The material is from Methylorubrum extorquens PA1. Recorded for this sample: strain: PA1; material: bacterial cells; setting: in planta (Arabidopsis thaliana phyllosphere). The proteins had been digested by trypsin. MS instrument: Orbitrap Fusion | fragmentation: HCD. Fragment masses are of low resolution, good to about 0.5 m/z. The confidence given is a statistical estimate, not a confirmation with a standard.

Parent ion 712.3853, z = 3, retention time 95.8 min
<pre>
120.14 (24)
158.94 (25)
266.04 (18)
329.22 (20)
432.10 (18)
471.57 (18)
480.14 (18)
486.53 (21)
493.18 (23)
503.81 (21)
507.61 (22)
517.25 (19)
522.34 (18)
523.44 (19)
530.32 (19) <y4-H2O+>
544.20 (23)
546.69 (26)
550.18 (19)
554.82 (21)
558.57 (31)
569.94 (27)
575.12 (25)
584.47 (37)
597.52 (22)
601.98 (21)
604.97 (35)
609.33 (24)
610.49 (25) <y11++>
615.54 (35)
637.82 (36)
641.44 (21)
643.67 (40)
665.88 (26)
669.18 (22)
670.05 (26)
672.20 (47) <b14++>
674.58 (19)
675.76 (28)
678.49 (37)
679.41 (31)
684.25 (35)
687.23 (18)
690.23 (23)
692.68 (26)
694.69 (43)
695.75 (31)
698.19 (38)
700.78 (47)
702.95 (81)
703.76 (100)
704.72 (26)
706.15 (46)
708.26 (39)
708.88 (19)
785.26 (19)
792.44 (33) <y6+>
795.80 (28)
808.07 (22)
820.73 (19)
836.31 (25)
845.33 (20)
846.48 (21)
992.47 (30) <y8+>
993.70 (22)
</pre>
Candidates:
  ALTSGYLPLGGISIDEPLYR	60%